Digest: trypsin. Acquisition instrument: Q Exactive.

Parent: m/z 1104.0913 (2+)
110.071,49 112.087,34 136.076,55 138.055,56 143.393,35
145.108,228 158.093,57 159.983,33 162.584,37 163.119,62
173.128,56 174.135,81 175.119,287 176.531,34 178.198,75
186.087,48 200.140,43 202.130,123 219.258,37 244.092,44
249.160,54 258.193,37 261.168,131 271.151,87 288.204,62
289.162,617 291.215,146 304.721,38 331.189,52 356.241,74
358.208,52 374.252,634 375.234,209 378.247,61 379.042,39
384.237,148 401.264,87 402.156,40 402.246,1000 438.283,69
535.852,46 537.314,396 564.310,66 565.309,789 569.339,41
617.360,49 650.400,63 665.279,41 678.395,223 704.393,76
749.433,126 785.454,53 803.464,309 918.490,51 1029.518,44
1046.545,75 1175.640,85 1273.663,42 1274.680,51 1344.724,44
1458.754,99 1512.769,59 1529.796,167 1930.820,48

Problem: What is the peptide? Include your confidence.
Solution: {"[+144.1021]-GSIYLAGQNLQDVSLESLR": "confident"}

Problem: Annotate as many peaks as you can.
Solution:
* 112.087 = immonium R-17
* 136.076 = immonium Y
* 145.108 = tag ion
* 158.093 = y1-17
* 174.135 = a1
* 175.119 = y1
* 186.087 = internal GQ
* 202.130 = b1
* 244.092 = internal QD
* 261.168 = a2
* 271.151 = b2-18
* 288.204 = y2
* 289.162 = b2
* 358.208 = y3-17
* 374.252 = a3
* 375.234 = y3
* 384.237 = b3-18
* 402.246 = b3
* 537.314 = a4
* 565.309 = b4
* 617.360 = y5
* 650.400 = a5
* 678.395 = b5
* 704.393 = y6
* 749.433 = b6
* 785.454 = y7-18
* 803.464 = y7
* 918.490 = y8
* 1029.518 = y9-17
* 1046.545 = y9
* 1273.663 = y11
* 1458.754 = y13
* 1512.769 = y14-17
* 1529.796 = y14

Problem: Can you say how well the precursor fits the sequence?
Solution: m/z calculated: 1104.0930. Resulting error: -1.6 ppm.